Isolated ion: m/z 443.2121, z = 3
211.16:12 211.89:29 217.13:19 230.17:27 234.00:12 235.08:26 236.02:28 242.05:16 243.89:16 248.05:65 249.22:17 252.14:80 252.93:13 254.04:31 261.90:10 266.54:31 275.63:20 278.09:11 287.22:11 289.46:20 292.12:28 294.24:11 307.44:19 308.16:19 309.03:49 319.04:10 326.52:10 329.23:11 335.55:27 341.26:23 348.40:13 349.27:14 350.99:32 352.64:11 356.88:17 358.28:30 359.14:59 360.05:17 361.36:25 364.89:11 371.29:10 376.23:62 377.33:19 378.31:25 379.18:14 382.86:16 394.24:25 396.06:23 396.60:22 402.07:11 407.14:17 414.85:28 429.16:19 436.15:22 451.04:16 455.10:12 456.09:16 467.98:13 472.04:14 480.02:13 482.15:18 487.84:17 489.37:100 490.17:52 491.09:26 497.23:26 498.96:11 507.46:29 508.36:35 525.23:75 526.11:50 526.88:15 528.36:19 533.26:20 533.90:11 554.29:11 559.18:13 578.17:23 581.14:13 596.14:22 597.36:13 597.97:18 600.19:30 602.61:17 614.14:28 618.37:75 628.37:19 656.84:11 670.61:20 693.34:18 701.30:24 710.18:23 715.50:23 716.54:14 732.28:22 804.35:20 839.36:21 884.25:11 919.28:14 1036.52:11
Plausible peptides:
1. NHGSEANELQTK (secure, 99%)
Formula: C53H86N18O22 | Error: -1.5 ppm | Bonds covered: 7 of 11 | Cleavage: one end was not made by the enzyme | Stretches of unproven order: N1-H2, S4-E5, A6-N7, T11-K12
Identified fragments: y2 +TK (248.05), y3 +Q (376.23), y4 +L (489.37), y5 +E (618.37), b2 +NH (252.14), b3 +G (309.03), b5 +SE (525.23), b8 +ANE (839.36), y2-H2O (230.17), b2-NH3 (235.08), b3-NH3 (292.12), y3+i (377.33)

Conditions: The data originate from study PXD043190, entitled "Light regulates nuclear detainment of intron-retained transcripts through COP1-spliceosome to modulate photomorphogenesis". Sample origin: Arabidopsis thaliana. The sample: genotype: DCS5 overexpression (YFP tag); treatment: immunoprecipitation bait DCS5 (YFP tag). The enzyme used for digestion was trypsin. Mass spectrometer: Orbitrap Fusion. Fragmentation method: HCD. The fragment scans are low resolution (about ±0.5 m/z).